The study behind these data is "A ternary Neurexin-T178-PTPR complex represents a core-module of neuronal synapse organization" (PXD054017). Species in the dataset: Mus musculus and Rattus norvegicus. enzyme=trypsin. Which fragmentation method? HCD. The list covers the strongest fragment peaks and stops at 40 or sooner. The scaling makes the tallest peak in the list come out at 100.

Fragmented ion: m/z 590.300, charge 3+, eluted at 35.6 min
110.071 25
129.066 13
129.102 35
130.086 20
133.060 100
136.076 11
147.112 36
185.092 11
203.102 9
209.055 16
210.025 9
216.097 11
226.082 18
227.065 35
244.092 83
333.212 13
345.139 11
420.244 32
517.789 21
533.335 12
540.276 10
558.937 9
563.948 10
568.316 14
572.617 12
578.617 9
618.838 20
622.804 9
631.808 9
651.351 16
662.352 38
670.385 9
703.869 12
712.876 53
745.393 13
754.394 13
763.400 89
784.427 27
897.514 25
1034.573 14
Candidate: DQTTSTTHINHISSVK
Probability correct: 99%
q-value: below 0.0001
Observed mass: 1767.878 Da
Fragment annotation: 147.112 y1; 333.212 y3; 420.244 y4; 670.385 y6; 784.427 y7; 897.514 y8; 1034.573 y9; 517.789 y9^2+; 568.316 y10^2+; 618.838 y11^2+; 662.352 y12^2+; 712.876 y13^2+; 763.400 y14^2+; 244.092 b2; 345.139 b3; 129.102 y1-H2O; 130.086 y1-NH3; 703.869 y13-H2O^2+; 754.394 y14-H2O^2+; 226.082 b2-H2O; 227.065 b2-NH3; 216.097 a2; 185.092 int(TT-H2O); 203.102 int(TT); 110.071 imm H